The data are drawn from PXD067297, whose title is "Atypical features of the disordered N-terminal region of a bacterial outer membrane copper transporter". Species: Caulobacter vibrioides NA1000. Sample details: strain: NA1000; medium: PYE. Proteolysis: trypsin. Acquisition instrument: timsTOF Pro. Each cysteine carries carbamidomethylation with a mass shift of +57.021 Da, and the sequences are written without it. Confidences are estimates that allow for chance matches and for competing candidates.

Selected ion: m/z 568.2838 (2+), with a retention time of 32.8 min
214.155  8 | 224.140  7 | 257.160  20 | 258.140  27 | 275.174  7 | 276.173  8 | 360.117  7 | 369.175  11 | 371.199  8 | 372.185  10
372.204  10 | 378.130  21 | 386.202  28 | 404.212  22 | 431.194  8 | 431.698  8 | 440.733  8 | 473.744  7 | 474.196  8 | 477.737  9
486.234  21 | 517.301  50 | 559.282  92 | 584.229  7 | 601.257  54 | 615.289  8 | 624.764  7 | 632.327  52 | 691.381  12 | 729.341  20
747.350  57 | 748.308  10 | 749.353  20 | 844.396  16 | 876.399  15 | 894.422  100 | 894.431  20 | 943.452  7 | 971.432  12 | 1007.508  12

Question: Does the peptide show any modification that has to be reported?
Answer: No reportable modification.

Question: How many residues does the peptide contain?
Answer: The peptide is 9 residues long.

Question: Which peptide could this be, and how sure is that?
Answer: QLFDDLEQK 0.99

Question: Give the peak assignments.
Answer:
275.17,y2
404.21,y3
517.30,y4
632.33,y5
747.35,y6
894.42,y7
1007.51,y8
257.16,y2-H2O
386.20,y3-H2O
729.34,y6-H2O
876.40,y7-H2O
224.14,b2-H2O
486.23,b4-H2O
601.26,b5-H2O
214.16,a2
559.28,p-H2O++
378.13,int. FDD

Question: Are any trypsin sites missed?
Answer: Missed sites: 0.

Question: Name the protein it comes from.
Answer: Heat-inducible transcription repressor HrcA (hrcA, B8GXP3), residues 270 to 278.

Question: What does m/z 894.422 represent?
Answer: m/z 894.422 = y7; the last 7 residues (FDDLEQK), charge 1+.

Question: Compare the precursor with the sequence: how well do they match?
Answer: Expected m/z 568.2851; deviation -2.3 ppm.